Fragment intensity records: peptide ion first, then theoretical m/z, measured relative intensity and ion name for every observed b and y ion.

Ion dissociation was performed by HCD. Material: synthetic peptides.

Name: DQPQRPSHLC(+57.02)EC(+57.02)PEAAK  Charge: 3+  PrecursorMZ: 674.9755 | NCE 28
147.113 ... 4 <y1>
218.150 ... 2 <y2>
244.093 ... 8 <b2>
289.187 ... 2 <y3>
473.728 ... 3 <b8(2+)>
482.697 ... 1 <y8(2+)>
515.282 ... 2 <y5>
530.270 ... 1 <b9(2+)>
607.768 ... 1 <y10(2+)>
610.285 ... 1 <b10(2+)>
625.305 ... 2 <b5>
675.313 ... 100 <y6>
699.811 ... 1 <y12(2+)>
754.822 ... 2 <b12(2+)>
777.861 ... 1 <y13(2+)>
803.348 ... 1 <b13(2+)>
804.356 ... 2 <y7>
809.390 ... 1 <b7>
841.891 ... 1 <y14(2+)>
867.870 ... 4 <b14(2+)>
890.417 ... 36 <y15(2+)>
903.388 ... 3 <b15(2+)>
938.907 ... 2 <b16(2+)>
946.449 ... 2 <b8>
964.386 ... 6 <y8>
1077.470 ... 2 <y9>

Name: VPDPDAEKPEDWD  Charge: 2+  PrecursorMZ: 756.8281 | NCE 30
134.045 ... 5 <y1>
197.128 ... 23 <b2>
312.155 ... 62 <b3>
320.124 ... 22 <y2>
409.208 ... 2 <b4>
435.151 ... 4 <y3>
524.235 ... 9 <b5>
539.756 ... 5 <b10(2+)>
595.272 ... 5 <b6>
597.270 ... 18 <b11(2+)>
601.254 ... 100 <y10(2+)>
658.768 ... 7 <y11(2+)>
661.246 ... 56 <y5>
690.309 ... 18 <b12(2+)>
707.294 ... 81 <y12(2+)>
724.315 ... 14 <b7>
789.341 ... 23 <y6>
852.410 ... 15 <b8>
918.384 ... 12 <y7>
989.421 ... 25 <y8>
1078.505 ... 6 <b10>
1104.448 ... 14 <y9>
1193.532 ... 11 <b11>
1201.501 ... 93 <y10>
1316.528 ... 27 <y11>
1413.580 ... 6 <y12>

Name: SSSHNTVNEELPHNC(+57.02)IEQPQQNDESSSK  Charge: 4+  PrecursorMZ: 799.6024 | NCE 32
147.113 ... 6 <y1>
175.071 ... 1 <b2>
234.145 ... 9 <y2>
307.630 ... 1 <b6(2+)>
321.177 ... 11 <y3>
357.164 ... 3 <b7(2+)>
399.162 ... 11 <b4>
408.209 ... 18 <y4>
414.186 ... 2 <b8(2+)>
447.694 ... 1 <y8(2+)>
478.707 ... 5 <b9(2+)>
511.723 ... 3 <y9(2+)>
513.205 ... 14 <b5>
537.251 ... 16 <y5>
543.228 ... 13 <b10(2+)>
560.249 ... 100 <y10(2+)>
569.578 ... 3 <b15(3+)>
599.770 ... 3 <b11(2+)>
607.272 ... 1 <b16(3+)>
614.253 ... 17 <b6>
624.279 ... 2 <y11(2+)>
634.275 ... 2 <y16(3+)>
650.287 ... 1 <b17(3+)>
652.278 ... 16 <y6>
713.321 ... 22 <b7>
716.826 ... 4 <b13(2+)>
725.324 ... 1 <b19(3+)>
747.334 ... 1 <y19(3+)>
766.321 ... 40 <y7>
773.848 ... 10 <b14(2+)>
790.349 ... 1 <y20(3+)>
827.364 ... 9 <b8>
828.363 ... 3 <y21(3+)>
853.863 ... 43 <b15(2+)>
882.379 ... 1 <y15(2+)>
894.380 ... 45 <y8>
910.405 ... 24 <b16(2+)>
956.407 ... 9 <b9>
974.926 ... 41 <b17(2+)>
999.435 ... 2 <y17(2+)>
1022.439 ... 10 <y9>
1038.956 ... 40 <b18(2+)>
1085.449 ... 20 <b10>
1087.482 ... 4 <b19(2+)>
1119.491 ... 51 <y10>
1120.498 ... 22 <y19(2+)>
1151.511 ... 1 <b20(2+)>
1198.533 ... 22 <b11>
1247.550 ... 1 <y11>
1432.645 ... 2 <b13>
1546.688 ... 1 <b14>

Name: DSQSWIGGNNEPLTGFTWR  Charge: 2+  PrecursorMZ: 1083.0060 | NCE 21
175.119 ... 30 <y1>
361.198 ... 11 <y2>
462.246 ... 38 <y3>
604.236 ... 22 <b5>
666.336 ... 25 <y5>
717.320 ... 39 <b6>
767.383 ... 34 <y6>
874.431 ... 22 <y15(2+)>
917.947 ... 17 <y16(2+)>
977.520 ... 87 <y8>
1106.563 ... 19 <y9>
1188.492 ... 35 <b11>
1391.670 ... 17 <y12>
1448.692 ... 100 <y13>
1561.776 ... 24 <y14>